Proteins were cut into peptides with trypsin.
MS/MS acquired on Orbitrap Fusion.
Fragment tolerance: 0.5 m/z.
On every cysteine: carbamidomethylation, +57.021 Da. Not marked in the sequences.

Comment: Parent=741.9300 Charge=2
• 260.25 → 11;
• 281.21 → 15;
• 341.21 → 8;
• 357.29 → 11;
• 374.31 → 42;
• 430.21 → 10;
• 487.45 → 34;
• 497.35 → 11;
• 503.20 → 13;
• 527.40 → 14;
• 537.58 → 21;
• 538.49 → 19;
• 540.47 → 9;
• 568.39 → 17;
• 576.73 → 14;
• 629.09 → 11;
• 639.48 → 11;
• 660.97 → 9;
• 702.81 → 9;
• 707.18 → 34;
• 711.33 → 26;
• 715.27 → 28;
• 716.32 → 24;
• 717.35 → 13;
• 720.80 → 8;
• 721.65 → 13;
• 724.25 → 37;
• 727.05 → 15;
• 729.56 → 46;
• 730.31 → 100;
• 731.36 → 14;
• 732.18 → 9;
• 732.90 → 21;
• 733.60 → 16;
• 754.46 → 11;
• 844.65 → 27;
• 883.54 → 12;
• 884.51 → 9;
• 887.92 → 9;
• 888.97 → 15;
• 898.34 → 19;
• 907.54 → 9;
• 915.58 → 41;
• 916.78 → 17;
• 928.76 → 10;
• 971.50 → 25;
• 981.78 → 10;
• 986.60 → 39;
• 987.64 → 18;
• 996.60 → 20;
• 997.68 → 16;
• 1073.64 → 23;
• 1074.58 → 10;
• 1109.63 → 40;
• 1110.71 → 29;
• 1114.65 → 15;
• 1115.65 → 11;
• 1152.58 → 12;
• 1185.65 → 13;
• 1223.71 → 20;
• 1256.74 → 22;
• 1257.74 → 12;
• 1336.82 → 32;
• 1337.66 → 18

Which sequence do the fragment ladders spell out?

Neutral mass 1481.845 Da (precursor m/z 741.9300, 2+).

y series, C-terminal residue first, counted from water plus a proton (19.018):
y2 260.25: +241.23 = possibly K/Q + L/I (order not shown)
y3 374.31: +114.06 = N
y4 487.45: +113.14 = L/I
y6 729.56: +242.11 = possibly E + L/I, or K/Q + N (order not shown)
y7 844.65: +115.09 = D
y8 915.58: +70.93 = A
y9 986.60: +71.02 = A
y10 1114.65: +128.05 = K/Q
y11 1185.65: +71.00 = A
y12 1256.74: +71.09 = A
Delta mass, final y ion to intact peptide (MH+): 226.11 = possibly E + P, or L/I + L/I (order not shown)

b series, read from the N-terminus, starting from a proton (1.007):
b ion 497.35: +496.34 = a stretch that the mass alone does not identify
b ion 568.39: +71.04 = A
b ion 639.48: +71.09 = A
b ion 754.46: +114.98 = D
b ion 883.54: +129.08 = E
b ion 996.60: +113.06 = L/I
b ion 1109.63: +113.03 = L/I
b ion 1223.71: +114.08 = N
b ion 1336.82: +113.11 = L/I
Last b -> MH+ - H2O (whole peptide): 128.02 = K/Q

Result: {226.11}AA(K/Q)AADELLNL(K/Q), incomplete where a mass is shown. Mass does not tell L from I, so L stands for either.

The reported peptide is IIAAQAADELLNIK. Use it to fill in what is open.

The gap of 226.11 is II, calculated 226.168.
The peptide's calculated mass is 1481.845 Da.

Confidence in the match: 0.99
Matched peaks: 260.25 (y2) | 374.31 (y3) | 487.45 (y4) | 729.56 (y6) | 844.65 (y7) | 915.58 (y8) | 986.60 (y9) | 1114.65 (y10) | 1185.65 (y11) | 1256.74 (y12) | 629.09 (y12++) | 497.35 (b5) | 568.39 (b6) | 639.48 (b7) | 754.46 (b8) | 883.54 (b9) | 996.60 (b10) | 1109.63 (b11) | 1223.71 (b12) | 1336.82 (b13) | 357.29 (y3-NH3) | 540.47 (a6) | 732.90 (precursor-H2O++) | 987.64 (y9 isotope) | 1110.71 (b11 isotope) | 1115.65 (y10 isotope) | 1257.74 (y12 isotope) | 1337.66 (b13 isotope)